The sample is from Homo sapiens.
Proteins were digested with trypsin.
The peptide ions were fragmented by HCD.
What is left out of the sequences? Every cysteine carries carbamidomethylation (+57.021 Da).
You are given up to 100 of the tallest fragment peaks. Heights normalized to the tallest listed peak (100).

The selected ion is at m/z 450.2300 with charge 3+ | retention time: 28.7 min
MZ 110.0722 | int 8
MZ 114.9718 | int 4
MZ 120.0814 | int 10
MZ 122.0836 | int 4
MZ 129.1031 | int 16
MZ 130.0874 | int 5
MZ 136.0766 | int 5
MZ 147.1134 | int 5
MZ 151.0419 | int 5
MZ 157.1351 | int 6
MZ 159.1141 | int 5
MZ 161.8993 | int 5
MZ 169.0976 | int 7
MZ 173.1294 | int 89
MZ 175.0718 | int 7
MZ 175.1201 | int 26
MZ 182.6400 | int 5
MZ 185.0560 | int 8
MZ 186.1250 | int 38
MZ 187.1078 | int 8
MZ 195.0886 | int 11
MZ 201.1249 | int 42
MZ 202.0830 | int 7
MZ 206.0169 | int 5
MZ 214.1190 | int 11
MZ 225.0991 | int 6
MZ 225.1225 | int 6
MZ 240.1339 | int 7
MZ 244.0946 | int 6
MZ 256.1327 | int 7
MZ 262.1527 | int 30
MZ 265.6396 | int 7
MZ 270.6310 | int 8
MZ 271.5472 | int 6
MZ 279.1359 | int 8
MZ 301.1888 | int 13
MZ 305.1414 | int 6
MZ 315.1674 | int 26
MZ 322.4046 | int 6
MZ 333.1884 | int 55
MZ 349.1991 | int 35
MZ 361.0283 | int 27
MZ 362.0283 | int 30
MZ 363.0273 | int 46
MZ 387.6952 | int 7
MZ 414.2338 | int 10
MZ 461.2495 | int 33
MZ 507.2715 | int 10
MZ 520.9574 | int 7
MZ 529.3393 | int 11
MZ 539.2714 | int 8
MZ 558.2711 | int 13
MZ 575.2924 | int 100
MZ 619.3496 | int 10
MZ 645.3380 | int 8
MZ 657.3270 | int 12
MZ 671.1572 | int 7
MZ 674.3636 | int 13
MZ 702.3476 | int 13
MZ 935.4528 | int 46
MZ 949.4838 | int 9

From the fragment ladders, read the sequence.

In neutral form, the 3+ precursor at m/z 450.2300 has a mass of 1347.668 Da.

The y series is read from the C-terminus and starts from water plus a proton (19.018):
y1 175.1201: +156.1023 = R
y2 262.1527: +87.0326 = S
y3 333.1884: +71.0357 = A
y4 461.2495: +128.0611 = Q
y5 575.2924: +114.0429 = N
y6 674.3636: +99.0712 = V
y ion 935.4528: +261.0892 = a mass that would fit C(+57.02) + T, or M(+15.99) + N
The last y ion falls 413.22 short of MH+, which corresponds to residues left unassigned

b series, read from the N-terminus, beginning at a proton (1.007):
b2 201.1249: +200.1176 = a mass that would fit L/I + S, or T + V
b3 315.1674: +114.0425 = N
b4 414.2338: +99.0664 = V

The steps fix [200.1176 Da]NV[261.0892 Da]VNQASR, where a mass stands for residues that they leave open.

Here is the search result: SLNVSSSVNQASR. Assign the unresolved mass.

- SL: calculated 200.116, observed 200.1176
- SSS: calculated 261.096, observed 261.0892
Calculated mass 1347.674 Da; observed 1347.668 Da.

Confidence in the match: highly likely, 90%
Assignments: internal-VS-CO 159.1141; internal-VS-H2O 169.0976; a2 173.1294; internal-SS 175.0718; y1 175.1201; internal-NV-CO 186.1250; internal-VS 187.1078; b2 201.1249; internal-NV 214.1190; y2 262.1527; b3 315.1674; y3 333.1884; b4 414.2338; y4 461.2495; y5-NH3 558.2711; y5 575.2924; b7-H2O 657.3270; y6 674.3636; y9 935.4528